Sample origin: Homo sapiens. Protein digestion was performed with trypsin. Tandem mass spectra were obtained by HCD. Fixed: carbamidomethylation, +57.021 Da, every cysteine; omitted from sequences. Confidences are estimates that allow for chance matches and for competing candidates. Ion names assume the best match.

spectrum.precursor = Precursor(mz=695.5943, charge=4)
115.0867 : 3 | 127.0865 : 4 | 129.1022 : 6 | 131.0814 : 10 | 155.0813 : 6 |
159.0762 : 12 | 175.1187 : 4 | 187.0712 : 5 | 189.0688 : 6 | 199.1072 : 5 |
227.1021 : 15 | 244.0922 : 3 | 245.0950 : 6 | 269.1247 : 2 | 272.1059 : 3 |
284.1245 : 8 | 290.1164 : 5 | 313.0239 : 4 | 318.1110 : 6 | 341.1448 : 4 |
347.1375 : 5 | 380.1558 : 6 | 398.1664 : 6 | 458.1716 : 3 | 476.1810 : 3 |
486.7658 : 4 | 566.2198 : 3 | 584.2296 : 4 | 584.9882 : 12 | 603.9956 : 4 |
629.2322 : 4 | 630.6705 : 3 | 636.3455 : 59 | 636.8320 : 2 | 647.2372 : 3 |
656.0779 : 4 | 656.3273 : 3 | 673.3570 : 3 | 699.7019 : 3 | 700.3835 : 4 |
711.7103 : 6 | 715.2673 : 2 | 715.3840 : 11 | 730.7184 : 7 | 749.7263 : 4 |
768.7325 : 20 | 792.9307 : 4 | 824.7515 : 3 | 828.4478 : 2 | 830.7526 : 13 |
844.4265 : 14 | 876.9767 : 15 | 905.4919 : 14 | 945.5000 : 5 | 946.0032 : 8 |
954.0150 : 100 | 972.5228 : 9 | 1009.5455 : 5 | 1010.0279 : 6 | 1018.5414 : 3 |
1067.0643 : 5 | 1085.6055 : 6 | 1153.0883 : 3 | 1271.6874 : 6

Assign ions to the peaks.
175.1187 is y1 +R | 715.3840 is y6 | 844.4265 is y7 +E | 972.5228 is y8 +K | 486.7658 is y8 2+ | 1085.6055 is y9 +L | 1271.6874 is y10 +W | 636.3455 is y10 2+ | 792.9307 is y13 2+ +NAK | 828.4478 is y14 2+ +A | 876.9767 is y15 2+ +P | 584.9882 is y15 3+ | 905.4919 is y16 2+ +G | 603.9956 is y16 3+ | 954.0150 is y17 2+ +P | 1018.5414 is y18 2+ +E | 1067.0643 is y19 2+ +P | 711.7103 is y19 3+ | 730.7184 is y20 3+ +G | 749.7263 is y21 3+ +G | 768.7325 is y22 3+ +G | 830.7526 is y24 3+ +GE | 656.0779 is y25 4+ +M | 159.0762 is b2 +SA | 290.1164 is b3 +M | 347.1375 is b4 +G | 476.1810 is b5 +E | 945.5000 is y17-NH3 2+ | 1010.0279 is y18-NH3 2+ | 272.1059 is b3-H2O | 458.1716 is b5-H2O | 629.2322 is b8-H2O | 131.0814 is a2 | 127.0865 is int(GP-CO) | 155.0813 is int(GP) | 187.0712 is int(GE) | 189.0688 is int(MG) | 199.1072 is int(PE-CO) | 227.1021 is int(PE) | 244.0922 is int(GEG) | 269.1247 is int(GGGP) | 284.1245 is int(GPE) | 318.1110 is int(MGE) | 341.1448 is int(GGPE) | 656.3273 is y25 4+ 13C | 946.0032 is y17-NH3 2+ 13C

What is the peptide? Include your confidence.
SAMGEGGGPEPGPANAKWLKEGQNQLR
Match confidence: 0.99
Other contenders: none found